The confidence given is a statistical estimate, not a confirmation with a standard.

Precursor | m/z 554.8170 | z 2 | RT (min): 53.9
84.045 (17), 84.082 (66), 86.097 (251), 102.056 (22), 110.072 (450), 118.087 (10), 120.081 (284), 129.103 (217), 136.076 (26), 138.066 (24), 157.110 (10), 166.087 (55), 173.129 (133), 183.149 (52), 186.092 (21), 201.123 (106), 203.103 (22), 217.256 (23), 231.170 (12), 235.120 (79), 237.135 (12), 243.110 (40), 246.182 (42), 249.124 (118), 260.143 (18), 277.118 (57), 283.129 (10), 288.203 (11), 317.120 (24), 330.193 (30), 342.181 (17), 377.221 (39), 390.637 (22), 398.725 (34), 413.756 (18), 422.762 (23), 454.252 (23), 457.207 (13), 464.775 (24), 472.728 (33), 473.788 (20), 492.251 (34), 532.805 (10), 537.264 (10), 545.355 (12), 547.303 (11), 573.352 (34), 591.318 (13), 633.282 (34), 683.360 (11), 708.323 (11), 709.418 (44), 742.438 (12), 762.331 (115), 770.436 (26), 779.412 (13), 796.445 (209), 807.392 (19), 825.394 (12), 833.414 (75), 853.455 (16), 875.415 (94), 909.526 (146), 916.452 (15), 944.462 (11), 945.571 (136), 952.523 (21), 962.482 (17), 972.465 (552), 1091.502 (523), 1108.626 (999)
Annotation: 283.129 is y2; 683.360 is y5; 342.181 is y5^2+; 796.445 is y6; 398.725 is y6^2+; 853.455 is y7; 952.523 is y8; 573.352 is b5; 413.756 is b7^2+; 779.412 is y6-17; 909.526 is b8-18; 545.355 is a5; 1108.626 is precursor; 86.097 is imm. L/I; 120.081 is imm. F; 136.076 is imm. Y
Possible peptides:
- RVGIFPRTY, near certain
PTMs: none
Molecular formula: C52H81N15O12
Calculated monoisotopic mass: 1107.6189 Da
Error: +0.5 ppm
Share of listed intensity explained: 37%
Backbone bonds with an ion: 6 of 8
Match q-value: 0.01
Protein match: Sorbin and SH3 domain-containing protein 1 (SORBS1, Q9BX66)
Protein positions: 838-846
Protein's organism: Homo sapiens
Precursor neutral mass: 1107.619 Da

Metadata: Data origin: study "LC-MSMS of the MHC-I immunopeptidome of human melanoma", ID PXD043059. The biological source of the sample is Homo sapiens. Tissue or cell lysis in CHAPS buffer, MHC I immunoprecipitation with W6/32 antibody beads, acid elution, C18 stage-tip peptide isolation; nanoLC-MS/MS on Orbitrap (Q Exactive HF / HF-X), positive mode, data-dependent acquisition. The sample: extract: MHC class I immunoprecipitated peptides. Data were acquired on peptides that had not been treated with a protease.